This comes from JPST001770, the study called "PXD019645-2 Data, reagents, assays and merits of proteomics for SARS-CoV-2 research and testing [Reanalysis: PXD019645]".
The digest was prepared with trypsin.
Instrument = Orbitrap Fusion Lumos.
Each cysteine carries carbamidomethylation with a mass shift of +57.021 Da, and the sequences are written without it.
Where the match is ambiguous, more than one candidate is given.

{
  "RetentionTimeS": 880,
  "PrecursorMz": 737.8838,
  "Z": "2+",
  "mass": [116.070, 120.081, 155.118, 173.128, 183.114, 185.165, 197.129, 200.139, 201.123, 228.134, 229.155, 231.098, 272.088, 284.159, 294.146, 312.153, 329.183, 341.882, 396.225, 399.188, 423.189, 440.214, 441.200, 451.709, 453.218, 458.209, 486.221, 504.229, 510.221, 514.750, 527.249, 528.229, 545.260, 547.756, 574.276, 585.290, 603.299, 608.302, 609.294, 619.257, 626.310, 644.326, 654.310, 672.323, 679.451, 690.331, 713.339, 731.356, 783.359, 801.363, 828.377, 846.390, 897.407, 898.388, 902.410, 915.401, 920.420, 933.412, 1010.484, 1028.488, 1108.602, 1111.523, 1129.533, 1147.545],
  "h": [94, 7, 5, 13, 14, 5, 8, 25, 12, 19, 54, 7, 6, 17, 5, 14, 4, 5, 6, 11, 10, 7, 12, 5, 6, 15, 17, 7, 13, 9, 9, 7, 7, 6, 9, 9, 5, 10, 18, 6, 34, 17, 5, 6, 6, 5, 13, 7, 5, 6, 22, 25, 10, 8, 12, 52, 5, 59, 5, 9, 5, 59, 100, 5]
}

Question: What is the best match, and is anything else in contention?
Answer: QVTESVSDSITVLP
Probability correct: 99%

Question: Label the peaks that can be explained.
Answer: 116.07 -> y1; 173.13 -> int VT-CO; 183.11 -> int VT-H2O; 200.14 -> a2; 201.12 -> int VT; 228.13 -> b2; 229.16 -> y2; 231.10 -> int TE; 312.15 -> b3-NH3; 329.18 -> b3; 440.21 -> b4-H2O; 441.20 -> b4-NH3; 527.25 -> b5-H2O; 528.23 -> b5-NH3; 545.26 -> b5; 626.31 -> b6-H2O; 644.33 -> b6; 713.34 -> b7-H2O; 731.36 -> b7; 828.38 -> b8-H2O; 846.39 -> b8; 915.40 -> b9-H2O; 933.41 -> b9; 1028.49 -> b10-H2O; 1129.53 -> b11-H2O; 1147.55 -> b11